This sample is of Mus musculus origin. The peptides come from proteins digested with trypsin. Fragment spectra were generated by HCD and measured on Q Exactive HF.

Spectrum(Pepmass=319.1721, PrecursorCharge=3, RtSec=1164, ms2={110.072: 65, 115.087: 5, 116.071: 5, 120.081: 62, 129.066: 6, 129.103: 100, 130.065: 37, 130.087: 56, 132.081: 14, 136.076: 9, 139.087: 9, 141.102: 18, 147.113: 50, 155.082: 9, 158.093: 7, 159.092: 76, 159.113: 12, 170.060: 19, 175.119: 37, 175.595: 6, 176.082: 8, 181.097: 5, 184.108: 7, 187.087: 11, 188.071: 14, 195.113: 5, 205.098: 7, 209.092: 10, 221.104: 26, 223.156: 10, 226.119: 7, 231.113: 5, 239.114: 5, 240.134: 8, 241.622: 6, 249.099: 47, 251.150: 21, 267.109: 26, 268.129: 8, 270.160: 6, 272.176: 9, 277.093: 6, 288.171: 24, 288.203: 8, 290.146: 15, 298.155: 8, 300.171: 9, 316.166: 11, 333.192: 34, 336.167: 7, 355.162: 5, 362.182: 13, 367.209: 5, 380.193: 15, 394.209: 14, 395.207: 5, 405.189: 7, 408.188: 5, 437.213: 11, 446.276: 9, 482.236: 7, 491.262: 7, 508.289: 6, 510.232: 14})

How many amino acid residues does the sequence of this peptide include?
It contains 7 residues.

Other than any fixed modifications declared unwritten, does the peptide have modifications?
No, nothing to report.

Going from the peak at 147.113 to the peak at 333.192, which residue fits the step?
A gap of 186.079 fits tryptophan (W), residue mass 186.079.

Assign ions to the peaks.
110.072 [immonium H], 129.103 [y1-18], 130.087 [y1-17], 147.113 [y1], 159.092 [immonium W], 187.087 [b3^2], 226.119 [b2-18], 316.166 [y2-17], 333.192 [y2], 355.162 [b3-18], 362.182 [int(EHL-18)], 380.193 [int(EHL)], 395.207 [int(KEH)], 446.276 [y3], 482.236 [a4], 508.289 [int(KEHL)], 510.232 [b4]

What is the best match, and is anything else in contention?
DKEHLWK
Certainty: 95%

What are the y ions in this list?
y1, y2 and y3.

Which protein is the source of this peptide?
NADPH--cytochrome P450 reductase (Por, P37040), residues 612 to 618.